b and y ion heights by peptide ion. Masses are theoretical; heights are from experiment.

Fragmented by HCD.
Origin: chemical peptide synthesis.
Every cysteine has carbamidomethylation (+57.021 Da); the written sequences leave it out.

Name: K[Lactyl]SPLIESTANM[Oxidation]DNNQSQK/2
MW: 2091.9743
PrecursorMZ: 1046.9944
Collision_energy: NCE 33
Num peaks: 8
288.155 100 b_2+
362.203 37 y_3+
385.208 64 b_3+
498.292 58 b_4+
718.348 41 y_6+
740.419 33 b_6+
1094.453 32 y_9+
1353.570 42 y_12+

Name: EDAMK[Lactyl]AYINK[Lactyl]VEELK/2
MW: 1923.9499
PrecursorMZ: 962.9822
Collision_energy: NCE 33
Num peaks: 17
147.113 16 y_1+
245.077 28 b_2+
260.197 15 y_2+
316.114 74 b_3+
389.239 11 y_3+
447.154 11 b_4+
518.282 44 y_4+
604.332 16 y_9++
617.350 20 y_5+
647.271 7 b_5+
718.308 6 b_6+
817.467 21 y_6+
931.509 53 y_7+
1044.594 55 y_8+
1207.657 88 y_9+
1278.694 100 y_10+
1478.810 38 y_11+

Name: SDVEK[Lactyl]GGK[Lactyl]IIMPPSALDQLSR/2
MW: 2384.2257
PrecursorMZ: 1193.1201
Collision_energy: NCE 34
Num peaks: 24
175.119 11 y_1+
203.066 1 b_2+
262.151 3 y_2+
302.135 4 b_3+
375.235 2 y_3+
431.177 6 b_4+
503.294 25 y_4+
618.321 4 y_5+
631.293 7 b_5+
688.315 2 b_6+
731.405 3 y_6+
745.336 4 b_7+
802.442 3 y_7+
889.474 3 y_8+
945.452 9 b_8+
986.527 8 y_9+
1058.536 4 b_9+
1083.579 100 y_10+
1214.620 29 y_11+
1327.704 29 y_12+
1440.788 17 y_13+
1640.904 2 y_14+
1697.925 4 y_15+
1754.947 8 y_16+

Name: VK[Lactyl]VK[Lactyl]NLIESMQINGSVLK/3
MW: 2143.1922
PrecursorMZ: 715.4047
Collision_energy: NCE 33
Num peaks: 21
147.113 37 y_1+
260.197 38 y_2+
300.192 47 b_2+
357.213 41 b_5++
359.265 12 y_3+
399.260 17 b_3+
413.755 46 b_6++
446.297 8 y_4+
470.297 16 b_7++
503.319 17 y_5+
599.376 16 b_4+
617.362 50 y_6+
713.419 60 b_5+
730.446 50 y_7+
826.503 100 b_6+
858.504 35 y_8+
939.587 7 b_7+
989.545 20 y_9+
1076.577 38 y_10+
1205.620 61 y_11+
1318.703 8 y_12+

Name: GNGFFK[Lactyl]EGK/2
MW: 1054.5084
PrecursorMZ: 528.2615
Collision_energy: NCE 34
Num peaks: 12
147.113 27 y_1+
172.072 26 b_2+
204.134 33 y_2+
229.093 11 b_3+
267.150 3 y_4++
333.177 31 y_3+
340.684 5 y_5++
533.293 55 y_4+
680.361 100 y_5+
827.430 18 y_6+
852.389 9 b_7+
884.451 32 y_7+

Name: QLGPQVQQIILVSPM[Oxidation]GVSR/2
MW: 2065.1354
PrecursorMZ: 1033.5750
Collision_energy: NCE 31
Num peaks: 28
175.119 22 y_1+
242.150 9 b_2+
262.151 13 y_2+
299.171 6 b_3+
396.224 38 b_4+
418.241 4 y_4+
524.283 8 b_5+
623.351 21 b_6+
662.329 39 y_6+
722.403 6 y_13++
749.361 100 y_7+
751.410 16 b_7+
848.429 37 y_8+
879.468 11 b_8+
884.493 2 y_16++
913.004 5 y_17++
961.514 55 y_9+
969.546 9 y_18++
992.552 34 b_9+
1074.598 24 y_10+
1105.636 11 b_10+
1187.682 17 y_11+
1218.720 7 b_11+
1315.740 20 y_12+
1317.789 5 b_12+
1443.799 26 y_13+
1542.867 7 y_14+
1825.000 4 y_17+

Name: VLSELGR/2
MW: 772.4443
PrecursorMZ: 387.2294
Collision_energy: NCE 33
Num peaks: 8
175.119 14 y_1+
213.160 8 b_2+
232.140 4 y_2+
300.192 1 b_3+
345.224 22 y_3+
474.267 7 y_4+
561.299 100 y_5+
674.383 26 y_6+

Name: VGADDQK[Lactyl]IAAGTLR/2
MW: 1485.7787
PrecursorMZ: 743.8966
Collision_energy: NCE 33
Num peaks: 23
157.097 19 b_2+
175.119 16 y_1+
228.134 8 b_3+
288.203 7 y_2+
343.161 12 b_4+
389.251 4 y_3+
446.272 28 y_4+
458.188 7 b_5+
515.306 1 y_9++
517.309 37 y_5+
586.247 4 b_6+
588.346 100 y_6+
701.430 90 y_7+
786.363 7 b_7+
899.447 1 b_8+
901.547 55 y_8+
970.484 2 b_9+
1029.605 25 y_9+
1041.521 1 b_10+
1144.632 24 y_10+
1259.659 18 y_11+
1330.696 5 y_12+
1387.718 10 y_13+

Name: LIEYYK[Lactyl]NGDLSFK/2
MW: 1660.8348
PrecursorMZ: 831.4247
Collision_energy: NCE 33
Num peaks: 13
147.113 35 y_1+
227.175 94 b_2+
294.181 42 y_2+
356.218 40 b_3+
381.213 43 y_3+
494.297 42 y_4+
609.324 15 y_5+
666.346 48 y_6+
780.389 100 y_7+
980.505 84 y_8+
1143.568 75 y_9+
1306.631 64 y_10+
1435.674 67 y_11+

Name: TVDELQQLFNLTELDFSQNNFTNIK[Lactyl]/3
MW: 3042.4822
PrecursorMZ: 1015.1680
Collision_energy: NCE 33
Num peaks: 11
110.071 38 y_1++
201.123 100 b_2+
219.134 7 y_1+
316.150 24 b_3+
445.193 21 b_4+
558.277 17 b_5+
686.336 18 b_6+
808.420 38 y_6+
814.394 41 b_7+
927.478 9 b_8+
1364.677 92 y_22++

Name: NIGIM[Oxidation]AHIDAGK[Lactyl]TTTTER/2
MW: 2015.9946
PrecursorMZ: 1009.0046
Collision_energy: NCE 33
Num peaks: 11
175.119 46 y_1+
228.134 40 b_2+
285.156 60 b_3+
304.162 24 y_2+
398.240 38 b_4+
405.209 36 y_3+
506.257 100 y_4+
1036.527 36 y_9+
1151.554 55 y_10+
1264.638 44 y_11+
1401.697 38 y_12+